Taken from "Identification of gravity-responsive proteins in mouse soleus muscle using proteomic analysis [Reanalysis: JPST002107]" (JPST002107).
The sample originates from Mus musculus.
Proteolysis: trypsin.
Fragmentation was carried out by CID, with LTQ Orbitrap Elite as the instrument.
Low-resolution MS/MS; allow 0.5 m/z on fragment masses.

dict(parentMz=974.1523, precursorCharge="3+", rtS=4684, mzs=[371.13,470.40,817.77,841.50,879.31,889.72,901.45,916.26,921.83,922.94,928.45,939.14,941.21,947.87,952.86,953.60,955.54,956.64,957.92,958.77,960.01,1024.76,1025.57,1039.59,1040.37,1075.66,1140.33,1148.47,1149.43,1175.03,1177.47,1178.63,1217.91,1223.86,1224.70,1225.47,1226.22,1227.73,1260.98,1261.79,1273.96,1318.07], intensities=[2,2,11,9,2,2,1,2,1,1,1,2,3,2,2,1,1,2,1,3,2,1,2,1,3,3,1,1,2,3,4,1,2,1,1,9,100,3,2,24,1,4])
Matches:
  VGEIAPGFAYSEYEKEYEKEQALIR selected as M+1 [75%]
  VGEIAPGFAYSEYEKEYEKEQ(deam)ALIR [5%]
The extra dalton could be deamidation or an isotope peak.
Protein: Titin (Ttn, A2ASS6)
Location: 1204-1228
Precursor neutral mass: 2919.435 Da (M+1 peak)
Marked peaks (first sequence): 470.40 (b5) | 817.77 (y20 3+) | 1177.47 (y19 2+) | 1225.47 (y20 2+) | 1318.07 (y22 2+)